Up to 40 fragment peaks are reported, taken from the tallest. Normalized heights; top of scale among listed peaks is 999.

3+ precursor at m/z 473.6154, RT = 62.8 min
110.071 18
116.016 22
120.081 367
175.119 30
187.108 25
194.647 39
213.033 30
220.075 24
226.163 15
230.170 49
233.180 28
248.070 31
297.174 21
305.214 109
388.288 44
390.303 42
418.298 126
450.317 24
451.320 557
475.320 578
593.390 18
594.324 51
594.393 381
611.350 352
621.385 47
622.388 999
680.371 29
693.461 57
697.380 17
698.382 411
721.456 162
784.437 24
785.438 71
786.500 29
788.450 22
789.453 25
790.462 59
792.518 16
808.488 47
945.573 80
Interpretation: (tmtpro)-LGFVSC(cam)K(tmtpro)
ID confidence: 99%
Modified residues: a TMTpro tag on the N-terminus, carbamidomethylation on C6 and a TMTpro tag on K7 | Mass error: -0.3 ppm | Backbone bonds with an ion: 6 of 6 | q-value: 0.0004 | Protein: Tyrosine--tRNA ligase, cytoplasmic (Yars1, Q4KM49) | Protein positions: 514-520 | Measured neutral mass: 1417.824 Da
Fragment ions: 451.320 (y1 +K(tmtpro)) | 226.163 (y1++) | 611.350 (y2 +C(cam)) | 698.382 (y3 +S) | 418.298 (b1 +(tmtpro)-L) | 475.320 (b2 +G) | 622.388 (b3 +F) | 721.456 (b4 +V) | 808.488 (b5 +S) | 594.324 (y2-NH3) | 680.371 (y3-H2O) | 390.303 (a1) | 594.393 (a3) | 693.461 (a4) | 187.108 (int VS) | 220.075 (int SC(cam)-CO) | 248.070 (int SC(cam)) | 120.081 (immonium F) | 305.214 (tag ion)

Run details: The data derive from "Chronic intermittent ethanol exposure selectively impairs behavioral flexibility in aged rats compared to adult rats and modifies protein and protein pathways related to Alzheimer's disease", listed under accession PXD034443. Source organism: Rattus norvegicus. Proteins were proteolysed with trypsin. MS used: Q Exactive HF.